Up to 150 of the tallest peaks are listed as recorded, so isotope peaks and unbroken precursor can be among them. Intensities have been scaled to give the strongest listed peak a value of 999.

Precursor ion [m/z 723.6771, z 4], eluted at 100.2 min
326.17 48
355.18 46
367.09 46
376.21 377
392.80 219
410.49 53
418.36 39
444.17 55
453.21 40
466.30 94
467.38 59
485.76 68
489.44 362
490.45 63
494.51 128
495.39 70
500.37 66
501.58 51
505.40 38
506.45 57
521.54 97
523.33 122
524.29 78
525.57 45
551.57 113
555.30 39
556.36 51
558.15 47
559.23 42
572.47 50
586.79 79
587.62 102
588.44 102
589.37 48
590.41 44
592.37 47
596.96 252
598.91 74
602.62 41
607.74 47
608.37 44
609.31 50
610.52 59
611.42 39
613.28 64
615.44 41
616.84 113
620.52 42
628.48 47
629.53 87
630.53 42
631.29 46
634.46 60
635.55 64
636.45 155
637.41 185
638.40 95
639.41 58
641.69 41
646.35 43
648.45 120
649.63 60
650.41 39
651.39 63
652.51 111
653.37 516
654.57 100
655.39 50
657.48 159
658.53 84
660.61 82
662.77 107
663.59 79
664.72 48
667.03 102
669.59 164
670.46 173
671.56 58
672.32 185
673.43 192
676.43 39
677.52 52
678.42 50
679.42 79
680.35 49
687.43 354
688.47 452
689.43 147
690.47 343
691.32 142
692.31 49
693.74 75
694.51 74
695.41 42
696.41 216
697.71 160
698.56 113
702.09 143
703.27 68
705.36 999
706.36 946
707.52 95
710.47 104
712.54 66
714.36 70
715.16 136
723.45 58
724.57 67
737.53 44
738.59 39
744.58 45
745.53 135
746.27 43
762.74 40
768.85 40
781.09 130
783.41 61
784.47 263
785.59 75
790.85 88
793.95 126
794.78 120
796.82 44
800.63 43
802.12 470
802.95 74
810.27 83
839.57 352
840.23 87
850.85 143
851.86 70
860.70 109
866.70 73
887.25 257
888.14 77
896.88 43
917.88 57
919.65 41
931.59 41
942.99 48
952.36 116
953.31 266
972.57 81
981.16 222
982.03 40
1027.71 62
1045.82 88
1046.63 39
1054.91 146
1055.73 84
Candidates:
  [TMT6plex]-FLAIAAATATESELTALGFPVVLK[TMT6plex] - 99%
Calculated mass: 2890.6825 Da; Intensity explained: 16%; Taxon: Synechococcus elongatus; Measured neutral mass: 2890.679 Da; Order taken from the database: F1-E11, S12-T15, A16-G18
Labelled peaks: {"802.12": "y13^2", "376.21": "y1", "489.44": "y2", "687.43": "y4", "784.47": "y5", "981.16": "b18^2", "670.46": "y4-17", "860.70": "b15^2", "588.44": "y3", "466.30": "y6^2", "785.59": "y5 13C", "490.45": "y2 13C", "671.56": "y4-17 13C", "589.37": "y3 13C", "931.59": "y6"}

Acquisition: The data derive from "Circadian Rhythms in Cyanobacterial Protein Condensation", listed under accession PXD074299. The sample is from Synechococcus elongatus PCC 7942 = FACHB-805. Proteins were proteolysed with trypsin. Run on Orbitrap Fusion Lumos, fragmented with CID. Fragments were measured at unit resolution, so match them within 0.5 m/z.